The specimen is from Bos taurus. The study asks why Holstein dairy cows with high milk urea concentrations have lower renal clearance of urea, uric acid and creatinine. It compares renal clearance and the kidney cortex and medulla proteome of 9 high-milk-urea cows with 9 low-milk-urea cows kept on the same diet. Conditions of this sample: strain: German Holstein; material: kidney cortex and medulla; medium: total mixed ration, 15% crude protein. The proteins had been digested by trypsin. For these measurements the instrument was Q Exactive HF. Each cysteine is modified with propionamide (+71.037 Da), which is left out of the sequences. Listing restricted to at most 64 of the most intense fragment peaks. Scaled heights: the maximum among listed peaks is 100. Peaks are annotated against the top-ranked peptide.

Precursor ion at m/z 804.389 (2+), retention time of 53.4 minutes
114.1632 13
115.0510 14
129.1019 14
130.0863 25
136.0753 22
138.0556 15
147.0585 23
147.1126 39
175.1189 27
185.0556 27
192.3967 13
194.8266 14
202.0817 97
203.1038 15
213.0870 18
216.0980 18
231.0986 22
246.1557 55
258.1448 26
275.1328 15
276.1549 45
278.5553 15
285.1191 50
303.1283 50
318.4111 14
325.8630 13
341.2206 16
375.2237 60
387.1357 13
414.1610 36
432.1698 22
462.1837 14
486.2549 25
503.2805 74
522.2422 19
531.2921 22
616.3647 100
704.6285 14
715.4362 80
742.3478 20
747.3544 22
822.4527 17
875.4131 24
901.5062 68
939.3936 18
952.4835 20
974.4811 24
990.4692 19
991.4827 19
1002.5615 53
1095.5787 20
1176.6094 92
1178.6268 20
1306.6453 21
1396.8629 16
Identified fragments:
  147.1126 y1
  276.1549 y2
  375.2237 y3
  503.2805 y4
  616.3647 y5
  715.4362 y6
  901.5062 y7
  1002.5615 y8
  1176.6094 y9
  202.0817 b2
  303.1283 b3
  432.1698 b4
  129.1019 y1-H2O
  130.0863 y1-NH3
  258.1448 y2-H2O
  486.2549 y4-NH3
  185.0556 b2-NH3
  285.1191 b3-H2O
  414.1610 b4-H2O
  275.1328 a3
  203.1038 TE-CO internal
  213.0870 TE-H2O internal
  216.0980 NT internal
  231.0986 TE internal
  341.2206 VIQ internal
First choice: SNTECTWVIQVEK - 0.99
Modifications: only the fixed ones
Matched intensity: 65%
Protein match: Cubilin (CUBN, F1MKV7)